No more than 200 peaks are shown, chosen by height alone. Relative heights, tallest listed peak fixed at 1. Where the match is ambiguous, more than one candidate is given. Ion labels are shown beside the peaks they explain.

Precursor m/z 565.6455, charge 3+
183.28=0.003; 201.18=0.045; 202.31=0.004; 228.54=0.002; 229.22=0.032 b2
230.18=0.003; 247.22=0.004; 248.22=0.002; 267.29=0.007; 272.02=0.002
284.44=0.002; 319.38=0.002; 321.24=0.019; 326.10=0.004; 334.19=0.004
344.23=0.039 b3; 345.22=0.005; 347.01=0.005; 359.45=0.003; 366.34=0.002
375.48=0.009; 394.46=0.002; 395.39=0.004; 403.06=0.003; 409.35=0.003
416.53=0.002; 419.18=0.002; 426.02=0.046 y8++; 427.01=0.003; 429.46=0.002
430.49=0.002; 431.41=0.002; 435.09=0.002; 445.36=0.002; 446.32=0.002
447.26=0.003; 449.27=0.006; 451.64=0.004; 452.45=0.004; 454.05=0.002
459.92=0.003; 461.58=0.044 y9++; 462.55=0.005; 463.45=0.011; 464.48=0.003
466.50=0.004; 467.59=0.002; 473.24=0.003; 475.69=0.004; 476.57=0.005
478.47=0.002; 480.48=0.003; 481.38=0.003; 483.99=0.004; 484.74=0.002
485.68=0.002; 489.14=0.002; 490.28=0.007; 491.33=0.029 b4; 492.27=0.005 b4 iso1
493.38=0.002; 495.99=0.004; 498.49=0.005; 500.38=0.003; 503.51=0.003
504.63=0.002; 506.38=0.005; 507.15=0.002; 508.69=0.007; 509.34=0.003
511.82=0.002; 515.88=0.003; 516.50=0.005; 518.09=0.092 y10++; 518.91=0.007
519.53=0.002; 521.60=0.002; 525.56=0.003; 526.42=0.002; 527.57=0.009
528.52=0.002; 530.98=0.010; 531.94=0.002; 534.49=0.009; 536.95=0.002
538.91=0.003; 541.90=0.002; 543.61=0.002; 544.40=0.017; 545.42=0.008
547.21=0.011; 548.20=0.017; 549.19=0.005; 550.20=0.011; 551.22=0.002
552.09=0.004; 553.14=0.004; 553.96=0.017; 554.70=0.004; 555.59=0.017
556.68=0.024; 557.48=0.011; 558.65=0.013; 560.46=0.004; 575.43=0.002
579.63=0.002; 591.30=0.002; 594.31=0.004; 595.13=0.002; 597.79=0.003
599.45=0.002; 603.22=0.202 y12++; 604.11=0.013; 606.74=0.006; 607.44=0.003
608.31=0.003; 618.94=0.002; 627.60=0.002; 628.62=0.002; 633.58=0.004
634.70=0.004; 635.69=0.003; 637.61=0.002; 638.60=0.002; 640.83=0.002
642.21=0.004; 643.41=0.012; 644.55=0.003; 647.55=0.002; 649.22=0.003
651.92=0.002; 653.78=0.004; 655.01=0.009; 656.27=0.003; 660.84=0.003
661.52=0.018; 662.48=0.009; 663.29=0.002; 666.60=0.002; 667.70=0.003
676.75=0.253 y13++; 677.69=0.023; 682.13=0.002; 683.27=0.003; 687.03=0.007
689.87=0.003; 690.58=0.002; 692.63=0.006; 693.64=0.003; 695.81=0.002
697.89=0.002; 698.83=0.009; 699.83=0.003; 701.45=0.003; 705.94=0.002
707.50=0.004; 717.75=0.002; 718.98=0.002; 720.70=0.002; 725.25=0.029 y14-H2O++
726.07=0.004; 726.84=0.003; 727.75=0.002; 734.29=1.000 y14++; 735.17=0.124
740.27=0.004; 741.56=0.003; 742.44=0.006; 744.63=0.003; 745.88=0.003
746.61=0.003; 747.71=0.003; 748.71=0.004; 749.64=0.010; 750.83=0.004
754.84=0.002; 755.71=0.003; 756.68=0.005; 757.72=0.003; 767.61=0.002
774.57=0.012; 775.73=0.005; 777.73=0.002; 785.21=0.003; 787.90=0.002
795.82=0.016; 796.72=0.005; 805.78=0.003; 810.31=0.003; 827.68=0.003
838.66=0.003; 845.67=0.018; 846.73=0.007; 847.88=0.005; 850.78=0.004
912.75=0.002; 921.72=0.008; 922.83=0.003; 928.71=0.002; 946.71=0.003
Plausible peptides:
  DLDFAVIATGHGPLLR, 99%
Modifications: none
Elemental formula: C77H123N21O22
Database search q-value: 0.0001
Order not shown by the fragments: D1-L2, A5-V6, T9-R16

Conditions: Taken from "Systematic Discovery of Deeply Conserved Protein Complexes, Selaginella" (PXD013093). The sample comes from Selaginella moellendorffii. Sample conditions: run type: fraction series; material: green tissue; extract: native protein extract, size exclusion chromatography; fraction: SEC fraction 20. Digestion enzyme: trypsin. Measured on Orbitrap Fusion Lumos. Low-resolution MS/MS; allow 0.5 m/z on fragment masses.